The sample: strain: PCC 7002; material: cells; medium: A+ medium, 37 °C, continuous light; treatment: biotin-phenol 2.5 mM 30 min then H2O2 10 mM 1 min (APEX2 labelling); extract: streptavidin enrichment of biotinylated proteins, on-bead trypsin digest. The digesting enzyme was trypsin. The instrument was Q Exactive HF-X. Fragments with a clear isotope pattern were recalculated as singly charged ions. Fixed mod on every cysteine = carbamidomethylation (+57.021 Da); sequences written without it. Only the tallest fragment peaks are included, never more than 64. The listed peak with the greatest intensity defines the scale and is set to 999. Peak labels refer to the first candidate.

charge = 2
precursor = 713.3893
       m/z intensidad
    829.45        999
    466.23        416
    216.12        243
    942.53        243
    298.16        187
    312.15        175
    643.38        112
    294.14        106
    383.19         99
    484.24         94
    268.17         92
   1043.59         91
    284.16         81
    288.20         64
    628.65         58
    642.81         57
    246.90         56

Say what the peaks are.
y2 +IR	288.20
y5 +NIQ	643.38
y7 +GE	829.45
y8 +I	942.53
y9 +T	1043.59
b3 +[Gln->pyro-Glu]-QSI	312.15
b4 +A	383.19
b5 +T	484.24
b3-H2O	294.14
b5-H2O	466.23
a3	284.16

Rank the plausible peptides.
[Gln->pyro-Glu]-QSIATIGENIQIR (99%)

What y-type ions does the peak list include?
y2, y5, y7, y8 and y9.

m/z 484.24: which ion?
Ion b5 is the peak at m/z 484.24: the first 5 residues (QSIAT), charge 1+.

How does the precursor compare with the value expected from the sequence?
We calculate m/z 713.3884, so the error is +1.2 ppm.

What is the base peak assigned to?
The ion at m/z 829.45 is y7, corresponding to the last 7 residues (GENIQIR), charge 1+.